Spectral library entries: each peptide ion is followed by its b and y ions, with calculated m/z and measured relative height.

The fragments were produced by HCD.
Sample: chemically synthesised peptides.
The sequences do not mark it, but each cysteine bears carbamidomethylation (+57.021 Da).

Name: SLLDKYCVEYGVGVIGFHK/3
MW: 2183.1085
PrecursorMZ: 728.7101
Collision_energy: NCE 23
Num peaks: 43
147.113 110 y1
201.123 300 b2
284.172 80 y2
314.207 80 b3
350.711 30 y6(2+)
379.221 160 y7(2+)
428.756 130 y8(2+)
431.240 50 y3
440.715 40 b7(2+)
457.266 150 y9(2+)
488.262 270 y4
490.250 30 b8(2+)
538.798 290 y10(2+)
554.771 180 b9(2+)
557.329 30 b5
601.346 340 y5
603.319 80 y11(2+)
636.302 150 b10(2+)
664.813 360 b11(2+)
700.414 150 y6
714.347 160 b12(2+)
732.869 40 y13(2+)
742.858 190 b13(2+)
757.436 999 y7
792.392 120 b14(2+)
814.401 40 y14(2+)
848.934 60 b15(2+)
856.504 180 y8
877.445 40 b16(2+)
878.448 110 y15(2+)
880.423 140 b7
913.525 500 y9
935.961 200 y16(2+)
950.979 100 b17(2+)
979.492 190 b8
992.503 460 y17(2+)
1019.509 90 b18(2+)
1076.589 230 y10
1108.534 340 b9
1205.631 90 y11
1271.598 70 b10
1328.619 220 b11
1427.688 40 b12

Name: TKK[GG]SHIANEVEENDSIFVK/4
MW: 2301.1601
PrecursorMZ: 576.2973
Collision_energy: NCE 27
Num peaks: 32
147.113 100 y1
230.150 20 b2
246.181 60 y2
375.200 20 b9(3+)
393.250 130 y3
405.235 20 b6(2+)
411.721 10 y7(2+)
440.754 30 b7(2+)
497.775 140 b8(2+)
506.334 70 y4
532.266 10 b13(3+)
562.296 999 b9(2+)
570.608 20 b14(3+)
593.366 160 y5
611.831 400 b10(2+)
676.352 300 b11(2+)
696.379 20 b5
708.393 140 y6
719.359 10 b18(3+)
740.873 100 b12(2+)
747.360 40 y13(2+)
797.895 20 b13(2+)
809.463 30 b6
822.436 200 y7
855.408 30 b14(2+)
880.500 20 b7
898.924 20 b15(2+)
951.478 140 y8
955.466 10 b16(2+)
1029.000 10 b17(2+)
1080.521 110 y9
1123.585 10 b9

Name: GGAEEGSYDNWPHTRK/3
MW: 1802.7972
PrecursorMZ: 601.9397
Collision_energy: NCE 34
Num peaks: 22
115.050 70 b2
147.113 170 y1
186.087 200 b3
303.214 50 y2
315.130 80 b4
319.690 40 y5(2+)
404.262 110 y3
412.730 20 y6(2+)
444.173 20 b5
469.751 100 y7(2+)
527.265 120 y8(2+)
541.320 90 y4
608.797 180 y9(2+)
638.373 999 y5
652.313 100 y10(2+)
680.823 400 y11(2+)
745.345 240 y12(2+)
809.866 70 y13(2+)
824.453 130 y6
938.495 130 y7
1053.522 130 y8
1216.586 30 y9

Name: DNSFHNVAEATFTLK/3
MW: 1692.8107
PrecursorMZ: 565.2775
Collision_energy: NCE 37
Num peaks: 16
147.113 649 y1
230.077 549 b2
260.197 579 y2
361.245 849 y3
508.313 490 y4
601.237 220 b5
609.361 559 y5
615.828 80 y11(2+)
680.398 999 y6
715.279 809 b6
809.440 869 y7
814.348 390 b7
880.477 529 y8
885.385 100 b8
1014.428 110 b9
1093.589 120 y10

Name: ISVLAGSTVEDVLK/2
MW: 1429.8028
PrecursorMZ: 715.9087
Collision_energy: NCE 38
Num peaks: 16
147.113 203 y1
201.123 999 b2
260.197 281 y2
300.192 827 b3
359.265 265 y3
413.276 62 b4
474.292 343 y4
603.335 281 y5
702.403 109 y6
803.451 109 y7
890.483 109 y8
947.504 515 y9
1018.542 500 y10
1131.626 187 y11
1230.694 31 y12
1317.726 31 y13

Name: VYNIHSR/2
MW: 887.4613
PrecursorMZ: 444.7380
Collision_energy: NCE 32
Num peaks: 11
175.119 130 y1
256.651 30 y4(2+)
262.151 150 y2
263.139 160 b2
313.672 90 y5(2+)
377.182 120 b3
395.204 200 y6(2+)
399.210 410 y3
512.294 280 y4
626.337 999 y5
789.400 430 y6

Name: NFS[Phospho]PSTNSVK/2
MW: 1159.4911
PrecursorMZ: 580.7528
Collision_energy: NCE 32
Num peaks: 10
147.113 410 y1
262.119 140 b2
333.213 110 y3
366.698 90 y7(2+)
429.117 120 b3
447.256 110 y4
548.304 160 y5
635.336 200 y6
732.389 999 y7
899.387 170 y8

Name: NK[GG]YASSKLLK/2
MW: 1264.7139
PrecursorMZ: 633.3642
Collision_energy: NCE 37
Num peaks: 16
147.113 330 y1
260.197 210 y2
357.188 460 b2
373.281 160 y3
501.376 80 y4
503.769 30 b8(2+)
520.251 200 b3
576.343 130 y9(2+)
588.408 80 y5
591.289 60 b4
675.440 310 y6
746.477 549 y7
765.353 40 b6
909.540 999 y8
1006.532 100 b8
1119.616 40 b9

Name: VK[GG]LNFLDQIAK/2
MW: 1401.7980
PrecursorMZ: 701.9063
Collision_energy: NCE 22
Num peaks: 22
147.113 80 y1
218.150 160 y2
331.234 50 y3
342.214 509 b2
455.298 240 b3
459.293 130 y4
536.793 30 b8(2+)
569.341 80 b4
574.320 120 y5
593.335 20 b9(2+)
628.854 30 b10(2+)
652.372 390 y10(2+)
687.404 160 y6
716.409 110 b5
829.493 80 b6
834.472 140 y7
944.520 100 b7
948.515 410 y8
1061.599 999 y9
1072.579 50 b8
1185.663 110 b9
1256.700 90 b10

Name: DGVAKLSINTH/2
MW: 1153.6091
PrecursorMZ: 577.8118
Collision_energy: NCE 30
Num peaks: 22
156.077 999 y1
173.056 60 b2
257.124 310 y2
272.124 599 b3
343.161 260 b4
371.167 200 y3
406.735 160 y7(2+)
442.253 420 y8(2+)
471.256 70 b5
484.251 100 y4
491.788 110 y9(2+)
500.277 10 b10(2+)
520.298 559 y10(2+)
571.283 519 y5
584.340 250 b6
671.372 80 b7
684.367 679 y6
784.456 60 b8
812.462 300 y7
883.500 410 y8
898.499 90 b9
999.547 170 b10

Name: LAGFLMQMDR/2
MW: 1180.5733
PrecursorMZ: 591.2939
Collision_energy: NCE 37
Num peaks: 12
175.119 679 y1
185.128 609 b2
242.150 500 b3
290.146 140 y2
389.218 100 b4
421.186 150 y3
549.245 400 y4
680.285 999 y5
793.370 789 y6
940.438 170 y7
997.459 899 y8
1068.496 440 y9

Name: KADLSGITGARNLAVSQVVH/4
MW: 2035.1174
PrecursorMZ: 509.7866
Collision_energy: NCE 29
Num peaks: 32
156.077 460 y1
200.139 20 b2
255.145 230 y2
285.156 120 y5(2+)
315.166 130 b3
334.690 90 y6(2+)
343.198 30 b7(2+)
354.214 140 y3
393.721 150 b8(2+)
395.551 20 b12(3+)
428.250 40 b4
433.246 40 b13(3+)
451.253 30 y13(3+)
482.272 110 y4
515.282 30 b5
518.958 20 b16(3+)
535.801 10 b11(2+)
569.304 679 y5
572.304 579 b6
592.823 509 b12(2+)
597.341 50 y11(2+)
625.852 410 y12(2+)
649.365 559 b13(2+)
668.373 400 y6
676.376 799 y13(2+)
684.883 929 b14(2+)
685.388 999 b7
734.418 180 b15(2+)
739.410 30 y7
761.428 10 y15(2+)
777.934 20 b16(2+)
786.436 20 b8

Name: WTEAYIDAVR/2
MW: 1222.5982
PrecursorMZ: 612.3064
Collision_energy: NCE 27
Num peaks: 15
175.119 110 y1
274.187 50 y2
288.134 460 b2
345.224 220 y3
368.703 20 y6(2+)
417.177 110 b3
460.251 450 y4
488.214 100 b4
519.267 20 y9(2+)
573.336 599 y5
651.277 30 b5
736.399 559 y6
807.436 559 y7
936.479 999 y8
1037.526 410 y9